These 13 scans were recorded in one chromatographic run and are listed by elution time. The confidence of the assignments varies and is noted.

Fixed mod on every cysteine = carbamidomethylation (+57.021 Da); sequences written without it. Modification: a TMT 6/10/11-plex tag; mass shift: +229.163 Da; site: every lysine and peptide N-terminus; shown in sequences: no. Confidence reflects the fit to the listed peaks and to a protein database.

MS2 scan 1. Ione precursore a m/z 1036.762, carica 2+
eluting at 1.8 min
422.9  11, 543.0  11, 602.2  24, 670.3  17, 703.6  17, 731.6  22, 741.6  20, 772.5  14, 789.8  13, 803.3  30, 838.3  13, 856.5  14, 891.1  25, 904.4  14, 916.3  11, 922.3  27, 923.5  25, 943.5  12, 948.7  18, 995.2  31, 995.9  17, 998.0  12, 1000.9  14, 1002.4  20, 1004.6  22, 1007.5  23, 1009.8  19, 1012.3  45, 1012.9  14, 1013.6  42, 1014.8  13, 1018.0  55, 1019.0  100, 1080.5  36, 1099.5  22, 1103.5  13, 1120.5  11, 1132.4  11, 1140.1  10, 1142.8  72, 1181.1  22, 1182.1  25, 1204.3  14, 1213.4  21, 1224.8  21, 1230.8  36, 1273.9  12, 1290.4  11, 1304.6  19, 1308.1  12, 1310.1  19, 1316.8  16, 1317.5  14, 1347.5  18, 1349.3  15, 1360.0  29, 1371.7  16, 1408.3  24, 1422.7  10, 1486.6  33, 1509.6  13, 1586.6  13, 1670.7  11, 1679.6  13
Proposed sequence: unknown
Neutral mass: 2071.509 Da

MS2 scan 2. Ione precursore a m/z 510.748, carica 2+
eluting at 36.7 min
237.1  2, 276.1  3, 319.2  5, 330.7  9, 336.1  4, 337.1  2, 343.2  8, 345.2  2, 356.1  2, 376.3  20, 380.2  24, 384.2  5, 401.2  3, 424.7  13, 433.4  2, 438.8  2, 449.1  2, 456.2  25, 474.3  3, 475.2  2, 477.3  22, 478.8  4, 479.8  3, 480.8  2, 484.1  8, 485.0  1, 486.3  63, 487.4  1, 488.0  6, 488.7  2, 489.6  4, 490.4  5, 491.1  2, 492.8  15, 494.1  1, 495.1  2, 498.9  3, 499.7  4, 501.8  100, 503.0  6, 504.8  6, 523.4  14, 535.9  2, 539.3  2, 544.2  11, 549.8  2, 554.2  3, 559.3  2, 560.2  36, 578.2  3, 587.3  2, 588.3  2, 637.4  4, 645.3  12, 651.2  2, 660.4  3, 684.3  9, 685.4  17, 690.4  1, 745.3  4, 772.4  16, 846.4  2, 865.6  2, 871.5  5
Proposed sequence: no confident match
Neutral mass: 1019.481 Da

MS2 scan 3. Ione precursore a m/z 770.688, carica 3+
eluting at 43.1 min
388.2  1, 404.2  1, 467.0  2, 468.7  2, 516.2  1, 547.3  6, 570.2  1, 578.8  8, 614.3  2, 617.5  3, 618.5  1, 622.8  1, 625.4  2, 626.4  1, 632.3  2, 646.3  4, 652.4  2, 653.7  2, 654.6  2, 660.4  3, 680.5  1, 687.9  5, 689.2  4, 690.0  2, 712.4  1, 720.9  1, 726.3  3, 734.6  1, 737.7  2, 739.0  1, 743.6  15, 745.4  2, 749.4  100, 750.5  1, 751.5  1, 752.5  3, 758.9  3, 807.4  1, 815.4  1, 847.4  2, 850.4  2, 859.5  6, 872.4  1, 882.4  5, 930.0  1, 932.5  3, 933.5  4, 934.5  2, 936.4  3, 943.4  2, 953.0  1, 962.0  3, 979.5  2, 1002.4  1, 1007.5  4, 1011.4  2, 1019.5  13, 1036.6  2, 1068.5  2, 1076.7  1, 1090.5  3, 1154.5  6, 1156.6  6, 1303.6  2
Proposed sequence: DSDLM(+15.99)EAFHCNQTQVNR - almost certain, 99%
Modifications: oxidation on M5; Matched intensity: 37%; From protein: Cell cycle checkpoint protein RAD1 (RAD1, O60671); Residues: 206-222; Neutral mass: 2309.042 Da; Order taken from the database: D1-D3, N11-Q12, T13-Q14
Annotation:
- y5, 617.5
- y7, 859.5
- y8, 1019.5
- y9, 1156.6
- y9++, 578.8
- y10++, 652.4
- y11++, 687.9
- y12++, 752.5
- y14++, 882.4
- b3, 547.3
- b4, 660.4
- b6, 936.4
- b7, 1007.5
- b8, 1154.5
- b9++, 646.3
- b10++, 726.3
- b14++, 962.0
- b15++, 1011.4
- b16++, 1068.5
- y12-H2O++, 743.6
- y5 iso1, 618.5

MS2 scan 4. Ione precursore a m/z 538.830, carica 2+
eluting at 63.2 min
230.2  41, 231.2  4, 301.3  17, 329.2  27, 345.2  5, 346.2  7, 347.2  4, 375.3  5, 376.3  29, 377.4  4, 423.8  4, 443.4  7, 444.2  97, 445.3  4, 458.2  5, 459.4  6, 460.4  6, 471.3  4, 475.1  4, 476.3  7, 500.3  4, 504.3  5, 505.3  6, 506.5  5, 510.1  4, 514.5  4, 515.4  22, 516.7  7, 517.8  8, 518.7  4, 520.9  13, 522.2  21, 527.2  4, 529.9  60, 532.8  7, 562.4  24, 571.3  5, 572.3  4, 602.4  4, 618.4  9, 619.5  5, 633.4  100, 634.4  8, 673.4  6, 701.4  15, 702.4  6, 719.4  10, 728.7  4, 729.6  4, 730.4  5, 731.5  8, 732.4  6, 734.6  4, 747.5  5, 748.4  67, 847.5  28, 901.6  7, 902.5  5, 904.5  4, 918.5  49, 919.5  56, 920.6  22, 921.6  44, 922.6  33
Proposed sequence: FQGALRR - about even, 40%
Neutral mass: 1075.645 Da
Annotation:
- y3, 444.2
- y4, 515.4
- b2, 505.3
- b3, 562.4
- b4, 633.4
- parent-H2O++, 529.9
- y3 iso1, 445.3
- b4 iso1, 634.4

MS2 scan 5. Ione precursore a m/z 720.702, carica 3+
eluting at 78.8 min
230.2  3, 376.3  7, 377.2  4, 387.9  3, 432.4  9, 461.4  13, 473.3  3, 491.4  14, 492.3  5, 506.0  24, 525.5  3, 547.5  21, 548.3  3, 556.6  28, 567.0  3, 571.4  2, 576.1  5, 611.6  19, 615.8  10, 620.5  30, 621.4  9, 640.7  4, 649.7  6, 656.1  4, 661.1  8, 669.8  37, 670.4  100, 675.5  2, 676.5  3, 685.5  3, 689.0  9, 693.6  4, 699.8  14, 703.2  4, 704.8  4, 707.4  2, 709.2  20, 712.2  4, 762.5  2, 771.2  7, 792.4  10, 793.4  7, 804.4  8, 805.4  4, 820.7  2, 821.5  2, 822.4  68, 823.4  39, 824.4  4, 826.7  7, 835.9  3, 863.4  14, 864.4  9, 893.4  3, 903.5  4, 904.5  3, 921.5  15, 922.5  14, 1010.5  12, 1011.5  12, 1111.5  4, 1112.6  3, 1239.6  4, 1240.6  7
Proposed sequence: unknown
Neutral mass: 2159.084 Da

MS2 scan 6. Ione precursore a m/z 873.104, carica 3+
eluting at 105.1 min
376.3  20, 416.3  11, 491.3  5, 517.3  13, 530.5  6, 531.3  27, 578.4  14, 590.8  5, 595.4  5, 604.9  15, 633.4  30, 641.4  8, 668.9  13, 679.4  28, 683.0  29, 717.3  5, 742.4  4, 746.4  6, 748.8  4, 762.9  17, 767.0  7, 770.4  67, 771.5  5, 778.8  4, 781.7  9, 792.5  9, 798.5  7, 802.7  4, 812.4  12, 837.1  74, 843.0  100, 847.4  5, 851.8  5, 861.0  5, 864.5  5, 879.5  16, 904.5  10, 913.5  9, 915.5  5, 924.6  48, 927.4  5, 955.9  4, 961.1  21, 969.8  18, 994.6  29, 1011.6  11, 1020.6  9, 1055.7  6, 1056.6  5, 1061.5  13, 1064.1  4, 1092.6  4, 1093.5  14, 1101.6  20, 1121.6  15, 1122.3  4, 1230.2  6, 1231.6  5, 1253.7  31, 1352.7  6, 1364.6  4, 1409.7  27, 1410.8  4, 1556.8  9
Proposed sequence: none found
Neutral mass: 2616.290 Da

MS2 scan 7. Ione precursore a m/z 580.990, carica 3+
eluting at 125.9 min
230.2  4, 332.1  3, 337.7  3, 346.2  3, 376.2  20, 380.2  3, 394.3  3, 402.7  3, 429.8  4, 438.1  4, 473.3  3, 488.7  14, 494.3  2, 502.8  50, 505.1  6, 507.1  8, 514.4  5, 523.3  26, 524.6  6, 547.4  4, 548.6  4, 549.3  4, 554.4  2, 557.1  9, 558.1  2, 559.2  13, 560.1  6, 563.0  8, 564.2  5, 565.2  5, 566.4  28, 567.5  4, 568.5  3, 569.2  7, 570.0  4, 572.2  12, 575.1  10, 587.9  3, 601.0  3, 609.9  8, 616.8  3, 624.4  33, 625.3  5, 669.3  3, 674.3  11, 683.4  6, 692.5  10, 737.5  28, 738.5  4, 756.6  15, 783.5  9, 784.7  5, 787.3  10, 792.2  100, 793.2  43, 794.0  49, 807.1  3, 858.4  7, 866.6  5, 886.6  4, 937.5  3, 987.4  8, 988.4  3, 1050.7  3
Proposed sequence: not identified
Neutral mass: 1739.948 Da

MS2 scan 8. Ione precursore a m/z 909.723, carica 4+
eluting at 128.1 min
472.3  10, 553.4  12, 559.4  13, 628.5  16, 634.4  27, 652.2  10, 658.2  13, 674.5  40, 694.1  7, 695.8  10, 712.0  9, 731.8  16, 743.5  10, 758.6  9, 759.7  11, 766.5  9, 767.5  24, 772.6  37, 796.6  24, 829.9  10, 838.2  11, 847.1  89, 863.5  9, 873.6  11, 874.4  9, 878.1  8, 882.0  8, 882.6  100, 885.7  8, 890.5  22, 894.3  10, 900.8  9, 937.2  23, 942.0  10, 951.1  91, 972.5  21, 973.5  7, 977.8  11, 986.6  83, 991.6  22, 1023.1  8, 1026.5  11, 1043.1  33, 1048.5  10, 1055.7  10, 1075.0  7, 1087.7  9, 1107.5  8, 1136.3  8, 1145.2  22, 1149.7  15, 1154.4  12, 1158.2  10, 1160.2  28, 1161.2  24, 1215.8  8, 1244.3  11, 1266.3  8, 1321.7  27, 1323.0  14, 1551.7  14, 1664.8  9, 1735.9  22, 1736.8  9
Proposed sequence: LESPSFTGTGDTEIAHATEDLENNGSKK - almost certain, 99%
Modifications: only the fixed ones; Matched intensity: 74%; From protein: RNA cytosine C(5)-methyltransferase NSUN2 (NSUN2, Q08J23); Residues: 471-498; Neutral mass: 3634.863 Da; Order taken from the database: L1-E2, P4-S5, T7-G8, E19-D20, L21-E22, N23-K28
Annotation:
- y6++, 553.4
- y8++, 674.5
- y10++, 796.6
- y11++, 847.1
- y13++, 951.1
- y14++, 986.6
- y14+++, 658.2
- y15++, 1043.1
- y15+++, 695.8
- y16++, 1107.5
- y17++, 1158.2
- y17+++, 772.6
- y18++, 1215.8
- y19++, 1244.3
- y19+++, 829.9
- y20+++, 863.5
- y26+++, 1055.7
- b2, 472.3
- b3, 559.4
- b5, 743.5
- b6, 890.5
- b8, 1048.5
- b9, 1149.7
- b11, 1321.7
- b12++, 712.0
- b13, 1551.7
- b14, 1664.8
- b15, 1735.9
- b16++, 937.2
- b17++, 972.5
- b18++, 1023.1
- b20++, 1145.2
- b22++, 1266.3
- y21+++ or y12++, 882.6
- b7 or y5, 991.6
- b19++ or y6-H2O, 1087.7
- b23++ or y21++, 1323.0
- b15 iso1, 1736.8

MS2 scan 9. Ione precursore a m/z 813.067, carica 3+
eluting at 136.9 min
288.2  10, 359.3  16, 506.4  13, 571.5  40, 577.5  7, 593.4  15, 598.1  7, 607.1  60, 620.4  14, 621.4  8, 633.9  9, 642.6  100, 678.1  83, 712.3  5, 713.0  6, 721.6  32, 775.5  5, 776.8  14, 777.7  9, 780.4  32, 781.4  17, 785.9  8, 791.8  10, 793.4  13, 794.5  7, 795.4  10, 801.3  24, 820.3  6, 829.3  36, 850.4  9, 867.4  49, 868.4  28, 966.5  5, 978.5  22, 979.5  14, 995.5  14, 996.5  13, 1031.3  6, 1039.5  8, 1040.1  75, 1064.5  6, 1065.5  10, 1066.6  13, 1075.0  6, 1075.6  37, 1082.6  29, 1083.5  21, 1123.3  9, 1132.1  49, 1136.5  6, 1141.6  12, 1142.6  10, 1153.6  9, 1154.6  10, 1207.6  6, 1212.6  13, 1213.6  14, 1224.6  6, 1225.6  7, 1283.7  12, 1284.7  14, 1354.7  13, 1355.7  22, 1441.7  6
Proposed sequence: no peptide assigned
Neutral mass: 2436.179 Da

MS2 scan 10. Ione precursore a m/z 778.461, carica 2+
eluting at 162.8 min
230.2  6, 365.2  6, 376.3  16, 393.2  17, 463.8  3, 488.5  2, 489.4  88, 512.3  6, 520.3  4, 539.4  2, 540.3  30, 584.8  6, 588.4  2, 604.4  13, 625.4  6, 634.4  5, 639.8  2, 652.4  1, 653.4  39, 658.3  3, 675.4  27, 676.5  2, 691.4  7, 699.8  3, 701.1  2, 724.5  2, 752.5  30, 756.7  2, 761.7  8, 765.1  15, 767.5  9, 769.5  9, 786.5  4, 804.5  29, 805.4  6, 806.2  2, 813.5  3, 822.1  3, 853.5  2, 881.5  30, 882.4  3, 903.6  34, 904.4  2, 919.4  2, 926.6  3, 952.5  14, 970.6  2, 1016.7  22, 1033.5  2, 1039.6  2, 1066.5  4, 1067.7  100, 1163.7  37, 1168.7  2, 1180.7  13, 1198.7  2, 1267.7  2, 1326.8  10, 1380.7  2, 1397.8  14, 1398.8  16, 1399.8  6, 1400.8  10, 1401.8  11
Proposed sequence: YFIVEADIK - almost certain, 99%
Modifications: only the fixed ones; Matched intensity: 77%; From protein: SKA complex subunit 1 (SKA1, Q96BD8); Residues: 209-217; Neutral mass: 1554.907 Da; Order taken from the database: none
Annotation:
- y1, 376.3
- y2, 489.4
- y3, 604.4
- y4, 675.4
- y5, 804.5
- y6, 903.6
- y7, 1016.7
- y8, 1163.7
- b1, 393.2
- b2, 540.3
- b3, 653.4
- b4, 752.5
- b5, 881.5
- b6, 952.5
- b7, 1067.7
- b8, 1180.7
- y5-H2O, 786.5
- a1, 365.2
- a2, 512.3
- a3, 625.4
- a4, 724.5
- a5, 853.5
- parent-H2O++, 769.5
- y4 iso1, 676.5
- y5 iso1, 805.4
- b5 iso1, 882.4
- y6 iso1, 904.4

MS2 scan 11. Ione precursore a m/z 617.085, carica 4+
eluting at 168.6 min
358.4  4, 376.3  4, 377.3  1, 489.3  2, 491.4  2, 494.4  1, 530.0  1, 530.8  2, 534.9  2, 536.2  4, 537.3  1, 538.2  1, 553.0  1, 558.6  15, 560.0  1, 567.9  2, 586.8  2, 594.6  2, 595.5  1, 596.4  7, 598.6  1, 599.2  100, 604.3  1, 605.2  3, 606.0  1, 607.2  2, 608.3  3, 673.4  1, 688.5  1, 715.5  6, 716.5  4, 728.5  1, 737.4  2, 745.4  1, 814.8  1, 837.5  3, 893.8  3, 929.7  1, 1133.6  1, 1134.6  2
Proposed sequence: none found
Neutral mass: 2464.311 Da

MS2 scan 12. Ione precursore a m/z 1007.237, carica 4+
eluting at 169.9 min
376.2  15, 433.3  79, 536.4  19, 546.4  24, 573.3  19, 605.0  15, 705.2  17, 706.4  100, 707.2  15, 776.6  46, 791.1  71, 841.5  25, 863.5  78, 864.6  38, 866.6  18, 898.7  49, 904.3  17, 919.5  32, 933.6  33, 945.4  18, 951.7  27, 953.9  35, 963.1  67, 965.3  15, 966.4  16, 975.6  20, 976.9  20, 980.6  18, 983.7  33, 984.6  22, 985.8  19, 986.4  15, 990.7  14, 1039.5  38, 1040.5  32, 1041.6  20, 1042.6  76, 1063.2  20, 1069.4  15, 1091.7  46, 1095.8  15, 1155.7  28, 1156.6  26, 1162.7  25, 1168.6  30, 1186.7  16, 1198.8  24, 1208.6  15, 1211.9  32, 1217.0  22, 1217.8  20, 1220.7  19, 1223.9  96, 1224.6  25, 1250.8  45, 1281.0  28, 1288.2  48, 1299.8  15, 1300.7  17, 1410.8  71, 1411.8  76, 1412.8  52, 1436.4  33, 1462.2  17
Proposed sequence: FQASISPPELGETEEGSIENTPSQIDSSCCIGK - almost certain, 99%
Modifications: only the fixed ones; Matched intensity: 50%; From protein: Guanine nucleotide exchange protein SMCR8 (SMCR8, Q8TEV9); Residues: 557-589; Neutral mass: 4024.919 Da; Order taken from the database: F1-I5, P7-E9, G11-T13, S17-I18, P22-I25
Annotation:
- y1, 376.2
- y2, 433.3
- y3, 546.4
- y4, 706.4
- y5, 866.6
- y7, 1040.5
- y12++, 791.1
- y13++, 841.5
- y14++, 898.7
- y15++, 963.1
- y17++, 1063.2
- y18++, 1091.7
- y20++, 1220.7
- b5, 776.6
- b6, 863.5
- b9, 1186.7
- b10, 1299.8
- b16++, 951.7
- b21++, 1223.9
- b25++, 1436.4
- b9-H2O, 1168.6
- b18-H2O++, 1042.6
- y4 iso1, 707.2
- b6 iso1, 864.6
- y7 iso1, 1041.6

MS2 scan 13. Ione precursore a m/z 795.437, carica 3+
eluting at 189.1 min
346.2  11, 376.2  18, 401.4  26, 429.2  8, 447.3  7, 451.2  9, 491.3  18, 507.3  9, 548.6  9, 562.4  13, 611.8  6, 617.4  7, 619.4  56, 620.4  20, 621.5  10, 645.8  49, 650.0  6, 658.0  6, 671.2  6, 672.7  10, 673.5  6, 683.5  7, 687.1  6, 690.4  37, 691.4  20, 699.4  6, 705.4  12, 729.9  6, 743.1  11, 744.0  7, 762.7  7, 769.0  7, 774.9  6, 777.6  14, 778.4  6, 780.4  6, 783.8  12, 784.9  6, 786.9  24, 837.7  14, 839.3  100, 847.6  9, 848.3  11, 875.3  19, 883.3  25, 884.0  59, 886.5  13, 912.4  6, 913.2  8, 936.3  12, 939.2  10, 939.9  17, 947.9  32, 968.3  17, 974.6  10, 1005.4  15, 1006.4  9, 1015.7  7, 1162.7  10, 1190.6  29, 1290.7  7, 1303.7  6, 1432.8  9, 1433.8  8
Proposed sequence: no confident match
Neutral mass: 2383.289 Da

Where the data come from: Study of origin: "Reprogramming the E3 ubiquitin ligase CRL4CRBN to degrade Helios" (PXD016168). The sample derives from Homo sapiens. Experimental condition: run type: fraction series; strain: Jurkat; material: cells; health: T-cell acute lymphoblastic leukemia cell line; time: 4 hours; tmt channels: vehicle (DMSO) x3, ALV1 1 µM, ALV2 1 µM; fraction: 7. Protease: trypsin. The spectra come from Orbitrap Fusion Lumos, and fragmentation was by CID. Fragment masses are of low resolution, good to about 0.5 m/z.